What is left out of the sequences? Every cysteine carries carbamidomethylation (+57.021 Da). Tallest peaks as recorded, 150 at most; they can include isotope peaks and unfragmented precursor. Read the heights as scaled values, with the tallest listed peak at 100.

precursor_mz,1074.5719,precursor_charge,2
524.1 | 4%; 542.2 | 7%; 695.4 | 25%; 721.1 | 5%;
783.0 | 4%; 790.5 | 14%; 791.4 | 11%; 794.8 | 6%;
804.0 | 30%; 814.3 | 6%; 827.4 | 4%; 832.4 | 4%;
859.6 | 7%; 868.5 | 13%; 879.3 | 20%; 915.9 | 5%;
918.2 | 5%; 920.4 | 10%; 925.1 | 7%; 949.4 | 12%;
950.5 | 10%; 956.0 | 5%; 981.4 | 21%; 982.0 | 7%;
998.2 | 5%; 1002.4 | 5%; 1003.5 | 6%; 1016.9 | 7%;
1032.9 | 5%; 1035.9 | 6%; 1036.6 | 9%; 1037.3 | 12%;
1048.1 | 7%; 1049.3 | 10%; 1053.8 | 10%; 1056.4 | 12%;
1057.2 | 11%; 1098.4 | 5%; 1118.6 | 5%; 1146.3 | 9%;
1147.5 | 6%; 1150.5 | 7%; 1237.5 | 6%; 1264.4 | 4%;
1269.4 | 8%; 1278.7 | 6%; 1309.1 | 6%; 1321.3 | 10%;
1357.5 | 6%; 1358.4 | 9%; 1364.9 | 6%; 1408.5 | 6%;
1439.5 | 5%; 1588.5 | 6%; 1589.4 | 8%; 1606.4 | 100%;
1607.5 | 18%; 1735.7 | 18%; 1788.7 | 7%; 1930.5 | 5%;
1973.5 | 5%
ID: SVLIEPTSGNTGIGLAFMAAAK, secure
Theoretical neutral mass: 2147.1296 Da
Precursor error: -0.2 ppm
Share of listed intensity explained: 49%
Assignments:
  524.1 b5-H2O+
  542.2 b5+
  804.0 y17++
  827.4 b8+
  868.5 y18++
  879.3 y9+
  981.4 b10-NH3+ or y20++
  998.2 b10+
  1049.3 y11+
  1150.5 y12+
  1264.4 y13+
  1269.4 b13+
  1321.3 y14+
  1408.5 y15+
  1439.5 b15+
  1588.5 y17-H2O+
  1606.4 y17+
  1607.5 y17+ iso1
  1735.7 y18+
  1788.7 b18+

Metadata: The sample derives from Oryza sativa. Experimental condition: material: undifferentiated cultured cells; extract: tryptic digest. The digestion used trypsin. Spectra from LTQ Orbitrap. Fragment tolerance: 0.5 m/z.